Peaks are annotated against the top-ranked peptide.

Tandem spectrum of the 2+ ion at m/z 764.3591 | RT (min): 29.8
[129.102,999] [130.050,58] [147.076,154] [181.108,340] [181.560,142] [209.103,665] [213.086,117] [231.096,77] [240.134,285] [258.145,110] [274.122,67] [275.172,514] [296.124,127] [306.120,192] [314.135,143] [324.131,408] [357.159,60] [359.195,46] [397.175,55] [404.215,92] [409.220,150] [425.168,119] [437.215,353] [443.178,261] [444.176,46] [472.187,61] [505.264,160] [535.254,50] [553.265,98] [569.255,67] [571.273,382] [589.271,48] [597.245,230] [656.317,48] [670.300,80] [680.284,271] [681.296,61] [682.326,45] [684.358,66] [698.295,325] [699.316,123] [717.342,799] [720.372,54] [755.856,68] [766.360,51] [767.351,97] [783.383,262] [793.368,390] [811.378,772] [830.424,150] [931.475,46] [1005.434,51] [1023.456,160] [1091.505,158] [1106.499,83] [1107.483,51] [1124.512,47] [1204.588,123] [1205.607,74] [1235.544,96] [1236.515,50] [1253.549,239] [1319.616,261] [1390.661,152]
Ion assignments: 717.34 y6; 811.38 b7; 209.10 b2; 275.17 y2; 324.13 b3; 793.37 b7-18; 571.27 int PDTEK; 437.22 b4; 181.11 a2; 698.30 b6; 680.28 b6-18; 783.38 a7; 443.18 int PDTE; 1319.62 y11; 1253.55 b11; 597.25 b5; 306.12 b3-18; 1023.46 b9; 505.26 y4; 1091.51 y9; 147.08 y1; 1390.66 y12; 409.22 a4; 830.42 y7; 314.14 int PDT; 296.12 int PDT-18; 1204.59 y10; 213.09 int PD; 258.15 y2-17; 1235.54 b11-18; 404.22 y3; 1106.50 b10-18; 670.30 a6; 231.10 int TE; 274.12 int IC(cam); 569.26 a5; 130.05 y1-17; 1124.51 b10; 359.20 int TEK; 931.48 y8; 682.33 b12-18(2+)
Peptide call: HADIC(cam)TLPDTEKQ
Reliability: 99%
Other possibilities: nothing close
Mods: carbamidomethylation on C5
Formula: C63H102N18O24S
Precursor mass error: +0.1 ppm
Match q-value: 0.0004
Termini: one end was not made by the enzyme
Residues the ladder does not order: P8-D9

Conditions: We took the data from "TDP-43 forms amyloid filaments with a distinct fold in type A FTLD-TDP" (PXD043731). organism=Homo sapiens. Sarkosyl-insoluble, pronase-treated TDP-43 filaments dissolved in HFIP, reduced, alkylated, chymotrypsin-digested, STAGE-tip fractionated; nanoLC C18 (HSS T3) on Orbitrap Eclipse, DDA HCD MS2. Enzymatic digestion was performed using chymotrypsin. Acquisition: HCD on Orbitrap Eclipse.